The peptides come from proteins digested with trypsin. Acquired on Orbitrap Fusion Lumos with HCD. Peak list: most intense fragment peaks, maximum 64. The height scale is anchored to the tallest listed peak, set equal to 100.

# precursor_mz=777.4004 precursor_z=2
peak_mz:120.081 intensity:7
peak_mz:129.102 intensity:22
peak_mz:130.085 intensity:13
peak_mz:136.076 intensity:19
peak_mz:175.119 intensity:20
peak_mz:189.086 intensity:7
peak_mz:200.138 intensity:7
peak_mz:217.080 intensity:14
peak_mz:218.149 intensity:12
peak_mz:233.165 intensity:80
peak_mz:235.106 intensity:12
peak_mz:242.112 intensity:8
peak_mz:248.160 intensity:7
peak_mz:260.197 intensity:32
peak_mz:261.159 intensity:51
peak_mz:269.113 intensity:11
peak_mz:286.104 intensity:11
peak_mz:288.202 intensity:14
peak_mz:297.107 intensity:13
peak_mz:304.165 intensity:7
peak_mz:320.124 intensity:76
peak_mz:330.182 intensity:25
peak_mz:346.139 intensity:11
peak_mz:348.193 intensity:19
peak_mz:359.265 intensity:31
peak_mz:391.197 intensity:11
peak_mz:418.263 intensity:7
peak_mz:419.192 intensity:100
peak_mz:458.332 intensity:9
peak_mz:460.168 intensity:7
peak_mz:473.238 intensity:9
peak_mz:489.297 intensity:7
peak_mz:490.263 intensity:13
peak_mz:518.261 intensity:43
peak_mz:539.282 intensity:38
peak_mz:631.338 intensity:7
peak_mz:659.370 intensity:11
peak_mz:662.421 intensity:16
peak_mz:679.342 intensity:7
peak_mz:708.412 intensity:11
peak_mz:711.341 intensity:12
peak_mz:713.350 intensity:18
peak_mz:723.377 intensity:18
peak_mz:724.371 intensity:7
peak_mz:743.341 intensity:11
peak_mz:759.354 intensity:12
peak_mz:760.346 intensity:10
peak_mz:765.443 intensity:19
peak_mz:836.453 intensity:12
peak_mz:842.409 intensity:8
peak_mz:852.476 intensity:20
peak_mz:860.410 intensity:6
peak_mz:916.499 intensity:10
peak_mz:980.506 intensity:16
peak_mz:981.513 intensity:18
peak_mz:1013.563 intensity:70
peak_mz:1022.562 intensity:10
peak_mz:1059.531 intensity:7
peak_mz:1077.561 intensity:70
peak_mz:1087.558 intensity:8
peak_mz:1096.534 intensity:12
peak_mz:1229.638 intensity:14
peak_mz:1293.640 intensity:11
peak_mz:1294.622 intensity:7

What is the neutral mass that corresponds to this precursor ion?
The m/z less the proton mass (1.00728), all multiplied by 2, is 1552.786 Da.

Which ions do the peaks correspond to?
  419.192 internal LSM[Oxidation]A
  233.165 a2
  1077.561 y11
  1013.563 y11-CH4SO
  261.159 b2
  539.282 y11^2+
  330.182 b3-H2O
  129.102 y1-H2O
  348.193 b3
  723.377 y7
  981.513 y10 M+1
  980.506 y10
  1229.638 y13-CH4SO
  130.085 y1-NH3
  836.453 y8
  218.149 y2
  1293.640 y13
  659.370 y7-CH4SO
  242.112 internal PGS
  1059.531 y11-H2O
  418.263 y4
  120.081 imm(F)
  489.297 y5
  200.138 y2-H2O

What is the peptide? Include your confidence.
IFSEPGSLSM[Oxidation]ATVAK
Confidence: very strong

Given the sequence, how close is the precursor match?
The error is +3.6 ppm, given a calculated m/z of 777.3976.

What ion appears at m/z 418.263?
The signal at m/z 418.263 corresponds to y4, namely the last 4 residues (TVAK), charge 1+.

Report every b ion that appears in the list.
b2 and b3.